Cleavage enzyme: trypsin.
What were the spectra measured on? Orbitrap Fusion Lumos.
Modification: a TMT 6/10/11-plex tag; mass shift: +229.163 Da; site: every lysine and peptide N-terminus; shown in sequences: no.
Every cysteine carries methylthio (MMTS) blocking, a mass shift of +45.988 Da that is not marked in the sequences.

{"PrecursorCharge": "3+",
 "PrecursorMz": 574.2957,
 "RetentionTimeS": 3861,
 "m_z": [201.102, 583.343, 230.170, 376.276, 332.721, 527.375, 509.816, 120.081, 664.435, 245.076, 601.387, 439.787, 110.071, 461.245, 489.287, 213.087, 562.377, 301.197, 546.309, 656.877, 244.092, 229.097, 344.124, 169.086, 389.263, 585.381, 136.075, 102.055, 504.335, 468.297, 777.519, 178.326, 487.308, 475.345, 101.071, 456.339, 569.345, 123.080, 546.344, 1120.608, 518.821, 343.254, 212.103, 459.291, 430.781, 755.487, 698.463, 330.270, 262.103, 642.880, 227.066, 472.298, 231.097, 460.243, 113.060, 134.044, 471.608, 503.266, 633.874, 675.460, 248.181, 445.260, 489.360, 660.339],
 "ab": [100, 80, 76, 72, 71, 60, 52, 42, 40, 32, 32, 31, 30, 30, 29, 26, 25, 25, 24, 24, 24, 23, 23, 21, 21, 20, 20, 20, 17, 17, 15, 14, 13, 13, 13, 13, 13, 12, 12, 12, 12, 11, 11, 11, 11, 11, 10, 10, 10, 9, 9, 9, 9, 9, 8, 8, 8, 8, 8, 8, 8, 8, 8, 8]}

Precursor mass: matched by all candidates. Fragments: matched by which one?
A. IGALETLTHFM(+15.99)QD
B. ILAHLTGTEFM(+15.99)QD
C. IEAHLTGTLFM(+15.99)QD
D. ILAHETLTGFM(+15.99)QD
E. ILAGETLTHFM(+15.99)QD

Candidate B, ILAHLTGTEFM(+15.99)QD.

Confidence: secure, 99%
Ions assigned:
- 101.071: imm. Q
- 102.055: imm. E
- 110.071: imm. H
- 120.081: imm. F
- 134.044: y1
- 213.087: internal TE-H2O
- 230.170: intact tag
- 231.097: internal TE
- 244.092: y2-H2O
- 245.076: y2-NH3
- 262.103: y2
- 332.721: b4++
- 343.254: b1
- 389.263: b5++
- 430.781: b6-H2O++
- 439.787: b6++
- 456.339: b2
- 459.291: b7-H2O++
- 468.297: b7++
- 509.816: b8-H2O++
- 518.821: b8++
- 527.375: b3
- 583.343: b9++
- 656.877: b10++
- 664.435: b4
- 777.519: b5